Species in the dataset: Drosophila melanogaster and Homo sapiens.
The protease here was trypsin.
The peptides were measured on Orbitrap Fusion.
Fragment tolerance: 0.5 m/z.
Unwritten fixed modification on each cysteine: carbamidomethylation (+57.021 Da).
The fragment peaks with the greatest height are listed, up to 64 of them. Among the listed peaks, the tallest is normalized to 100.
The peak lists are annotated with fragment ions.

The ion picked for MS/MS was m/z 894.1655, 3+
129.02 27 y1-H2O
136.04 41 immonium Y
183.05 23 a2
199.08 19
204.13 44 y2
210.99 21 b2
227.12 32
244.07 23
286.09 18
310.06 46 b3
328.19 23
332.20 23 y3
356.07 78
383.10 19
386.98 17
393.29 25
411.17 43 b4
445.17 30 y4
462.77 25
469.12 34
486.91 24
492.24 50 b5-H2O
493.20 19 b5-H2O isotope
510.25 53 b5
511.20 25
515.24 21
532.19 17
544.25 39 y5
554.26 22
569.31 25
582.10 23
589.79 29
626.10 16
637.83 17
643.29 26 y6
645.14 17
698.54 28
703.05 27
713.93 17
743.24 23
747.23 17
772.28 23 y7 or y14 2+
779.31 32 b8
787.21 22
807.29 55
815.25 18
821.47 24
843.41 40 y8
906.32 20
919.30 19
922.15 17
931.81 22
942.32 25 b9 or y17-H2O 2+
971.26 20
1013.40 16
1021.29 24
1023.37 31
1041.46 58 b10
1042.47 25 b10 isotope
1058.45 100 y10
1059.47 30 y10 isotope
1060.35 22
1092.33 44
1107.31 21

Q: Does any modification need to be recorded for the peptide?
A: No modifications to list.

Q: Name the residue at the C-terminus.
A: Lysine [K].

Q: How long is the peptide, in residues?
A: 25 residues.

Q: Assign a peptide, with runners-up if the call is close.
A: PLVTVPATYVPEELISQAEVVLQGK
Confidence in the match: 0.99

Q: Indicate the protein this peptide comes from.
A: E3 ubiquitin-protein ligase hyd (hyd, P51592, Drosophila melanogaster), residues 146 to 170 (shared; other genes: 1).

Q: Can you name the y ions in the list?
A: y2, y3, y4, y5, y6, y8 and y10.